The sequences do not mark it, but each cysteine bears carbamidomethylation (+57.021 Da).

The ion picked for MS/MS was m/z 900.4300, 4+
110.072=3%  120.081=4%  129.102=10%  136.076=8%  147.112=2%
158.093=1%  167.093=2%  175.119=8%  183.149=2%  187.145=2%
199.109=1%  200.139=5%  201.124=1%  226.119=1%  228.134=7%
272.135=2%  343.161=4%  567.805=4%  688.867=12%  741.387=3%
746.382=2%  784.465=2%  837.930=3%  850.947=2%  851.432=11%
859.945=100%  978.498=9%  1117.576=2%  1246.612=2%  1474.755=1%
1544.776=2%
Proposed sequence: (+42.01)-AFMVDNKAIYDICHCNLDIERPTYTNLNR (toss-up)
Precursor neutral mass: 3597.691 Da
Peak labels:
m/z 110.07: H immonium
m/z 120.08: F immonium
m/z 136.08: Y immonium
m/z 158.09: y1-NH3
m/z 175.12: y1
m/z 199.11: int PT
m/z 200.14: int KA
m/z 228.13: int NL
m/z 272.14: y2-NH3
m/z 343.16: int NLD
m/z 567.81: y9 2+
m/z 688.87: y11 2+
m/z 746.38: y12 2+
m/z 850.95: y14-H2O 2+
m/z 851.43: y14-NH3 2+
m/z 859.95: y14 2+
m/z 978.50: y8
m/z 1117.58: y9-NH3
m/z 1246.61: y10-NH3

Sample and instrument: Sample species: Homo sapiens. Conditions of this sample: strain: HUVEC (primary human umbilical vein endothelial cells); material: endothelial cells; extract: cytoplasmic protein fraction; treatment: untreated control; method: Q Exactive, data-dependent acquisition, label-free. The fragments were produced by HCD.